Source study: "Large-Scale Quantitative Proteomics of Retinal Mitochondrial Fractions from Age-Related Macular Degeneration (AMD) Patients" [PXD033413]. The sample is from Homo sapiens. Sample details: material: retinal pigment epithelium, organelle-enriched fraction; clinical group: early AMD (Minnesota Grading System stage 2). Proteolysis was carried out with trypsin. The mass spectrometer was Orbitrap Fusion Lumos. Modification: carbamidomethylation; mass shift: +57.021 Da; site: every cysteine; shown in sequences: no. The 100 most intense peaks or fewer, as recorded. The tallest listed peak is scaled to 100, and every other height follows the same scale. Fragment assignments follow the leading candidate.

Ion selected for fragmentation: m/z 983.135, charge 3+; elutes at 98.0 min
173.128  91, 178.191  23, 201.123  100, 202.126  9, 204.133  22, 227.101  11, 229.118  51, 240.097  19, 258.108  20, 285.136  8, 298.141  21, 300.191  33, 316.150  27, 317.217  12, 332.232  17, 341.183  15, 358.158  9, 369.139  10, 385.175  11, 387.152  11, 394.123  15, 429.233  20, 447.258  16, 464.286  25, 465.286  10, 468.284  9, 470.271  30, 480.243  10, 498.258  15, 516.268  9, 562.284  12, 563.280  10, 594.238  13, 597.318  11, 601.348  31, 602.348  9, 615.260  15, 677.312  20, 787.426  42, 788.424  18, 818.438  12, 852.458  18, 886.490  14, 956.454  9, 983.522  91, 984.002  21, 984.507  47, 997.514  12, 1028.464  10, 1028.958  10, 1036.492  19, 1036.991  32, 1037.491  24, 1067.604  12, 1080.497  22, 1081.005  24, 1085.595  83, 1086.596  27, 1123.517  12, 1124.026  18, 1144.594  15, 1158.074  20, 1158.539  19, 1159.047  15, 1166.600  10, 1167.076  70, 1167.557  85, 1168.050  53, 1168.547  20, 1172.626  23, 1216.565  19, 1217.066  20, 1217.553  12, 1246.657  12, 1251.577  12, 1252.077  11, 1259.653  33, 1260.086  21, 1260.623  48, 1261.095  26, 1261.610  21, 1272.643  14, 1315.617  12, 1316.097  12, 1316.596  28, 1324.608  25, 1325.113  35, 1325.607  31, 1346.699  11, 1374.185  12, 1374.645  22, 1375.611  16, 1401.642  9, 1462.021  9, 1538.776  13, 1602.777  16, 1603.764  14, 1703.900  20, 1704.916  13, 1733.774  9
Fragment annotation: 204.133 y_2 | 317.217 y_3 | 464.286 y_4 | 601.348 y_5 | 787.426 y_6 | 886.490 y_7 | 1272.643 y_10 | 1036.492 y_17^2 | 1123.517 y_19^2 | 1216.565 y_21^2 | 1260.086 y_22^2 | 1324.608 y_23^2 | 201.123 b_2 | 300.191 b_3 | 429.233 b_4 | 516.268 b_5 | 1316.097 b_23^2 | 447.258 y_4-NH3 | 997.514 y_8-NH3 | 1158.539 y_20-NH3^2 | 1251.577 y_22-NH3^2 | 1315.617 y_23-H2O^2 | 498.258 b_5-H2O | 597.318 b_6-H2O | 173.128 a_2 | 298.141 internal-VES-H2O | 316.150 internal-VES | 341.183 internal-PN[+0.9840]K | 369.139 internal-EEQ-H2O | 387.152 internal-EEQ | 202.126 b_2 13C | 465.286 y_4 13C | 602.348 y_5 13C | 788.424 y_6 13C | 1036.991 y_17^2 13C | 1037.491 y_17^2 13C2 | 1124.026 y_19^2 13C | 1159.047 y_20-NH3^2 13C | 1217.066 y_21^2 13C | 1252.077 y_22-NH3^2 13C | 1316.596 b_23^2 13C | 1325.113 y_23^2 13C | 1325.607 y_23^2 13C2
Peptide call: SLVESVSSSPN[+0.9840]KESNEEEQVWHFLGK (75%) / SLVESVSSSPNKESN[+0.9840]EEEQVWHFLGK (15%)
Protein match: Inorganic pyrophosphatase 2, mitochondrial (PPA2, Q9H2U2); Residues: 309-334; Measured neutral mass: 2946.383 Da